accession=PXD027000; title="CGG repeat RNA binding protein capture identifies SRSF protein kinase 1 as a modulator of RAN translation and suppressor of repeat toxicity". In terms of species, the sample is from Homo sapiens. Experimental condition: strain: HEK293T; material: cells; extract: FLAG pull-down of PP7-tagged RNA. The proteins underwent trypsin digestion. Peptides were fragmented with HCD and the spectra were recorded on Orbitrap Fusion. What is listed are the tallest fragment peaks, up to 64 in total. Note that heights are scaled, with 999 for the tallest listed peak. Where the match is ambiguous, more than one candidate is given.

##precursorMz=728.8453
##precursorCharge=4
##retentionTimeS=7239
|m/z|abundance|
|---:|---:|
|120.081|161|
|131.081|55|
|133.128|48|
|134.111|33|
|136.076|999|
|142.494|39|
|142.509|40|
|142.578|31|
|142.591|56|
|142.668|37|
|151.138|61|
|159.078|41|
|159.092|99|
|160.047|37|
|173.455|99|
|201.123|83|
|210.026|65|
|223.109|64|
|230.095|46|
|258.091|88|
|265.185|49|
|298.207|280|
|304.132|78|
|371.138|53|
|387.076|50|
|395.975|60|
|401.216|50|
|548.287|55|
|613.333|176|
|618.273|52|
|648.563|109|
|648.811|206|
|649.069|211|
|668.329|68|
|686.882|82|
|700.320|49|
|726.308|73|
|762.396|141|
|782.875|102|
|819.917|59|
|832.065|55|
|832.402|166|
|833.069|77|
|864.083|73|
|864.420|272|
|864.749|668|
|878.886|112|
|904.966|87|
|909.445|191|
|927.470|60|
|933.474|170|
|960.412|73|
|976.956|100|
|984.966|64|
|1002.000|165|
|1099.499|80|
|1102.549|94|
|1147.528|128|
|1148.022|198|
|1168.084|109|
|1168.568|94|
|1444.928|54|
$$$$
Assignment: ASYPC[+57.0215]MSLHGGIDQYDR[+6.0201]DSIINDFK[+4.0251]
Match confidence: 90%
Close rivals: none found
PTMs: carbamidomethylation on C5, a heavy SILAC label on R17 and a SILAC label on K25
Share of listed intensity explained: 53%
Bond coverage: 10 of 24
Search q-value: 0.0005
From protein: Probable ATP-dependent RNA helicase DDX46 (DDX46, Q7L014)
Order not shown by the fragments: A1-S2, C5-L8, G11-I12, Q14-D23
Fragment annotation: y1 +K[+4.0251] (151.138); y2 +F (298.207); y12(2+) (762.396); y13(2+) +D (819.917); y15(2+) +GI (904.966); y16(2+) +G (933.474); y17(2+) +H (1002.000); y17(3+) (668.329); y21(3+) (832.065); y22(3+) +P (864.420); y22(4+) (648.563); b2 +AS (159.078); y1-H2O (133.128); y1-NH3 (134.111); b3-H2O (304.132); a2 (131.081); internal PC[+57.0215]MSLH (726.308); F immonium (120.081); Y immonium (136.076); y22(4+) 13C (648.811); y22(3+) 13C (864.749)